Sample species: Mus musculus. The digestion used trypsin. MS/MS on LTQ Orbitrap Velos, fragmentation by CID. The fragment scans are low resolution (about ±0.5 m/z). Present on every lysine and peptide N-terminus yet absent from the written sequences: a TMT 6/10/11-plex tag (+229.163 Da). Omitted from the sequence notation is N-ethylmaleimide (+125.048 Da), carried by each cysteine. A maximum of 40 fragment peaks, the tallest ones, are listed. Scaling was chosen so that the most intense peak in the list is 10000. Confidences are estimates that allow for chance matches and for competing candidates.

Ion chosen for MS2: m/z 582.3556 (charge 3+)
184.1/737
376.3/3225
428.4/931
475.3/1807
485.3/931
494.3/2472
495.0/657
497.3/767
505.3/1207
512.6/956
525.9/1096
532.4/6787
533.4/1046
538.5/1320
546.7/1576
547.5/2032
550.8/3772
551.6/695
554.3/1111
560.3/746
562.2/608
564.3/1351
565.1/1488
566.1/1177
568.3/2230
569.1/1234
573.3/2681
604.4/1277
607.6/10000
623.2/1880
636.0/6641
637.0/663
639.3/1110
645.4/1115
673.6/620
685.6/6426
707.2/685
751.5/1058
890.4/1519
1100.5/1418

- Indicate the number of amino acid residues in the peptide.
  Residue count: 11.

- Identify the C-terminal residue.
  K = lysine.

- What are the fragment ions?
  y1 +K	376.3
y2 +V	475.3
y3 +G	532.4
y4 +L	645.4
y6(2+) +PI	428.4
b5	890.4
b6(2+) +P	494.3
b7 +I	1100.5
b7(2+)	550.8
b8(2+) +L	607.6
b9(2+) +G	636.0
b10(2+) +V	685.6
y7(2+) or b6-H2O(2+)	485.3
y3+i	533.4

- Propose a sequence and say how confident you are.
  1. ATFCLPILGVK | confident

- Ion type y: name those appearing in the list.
  y1, y2, y3, y4 and y6.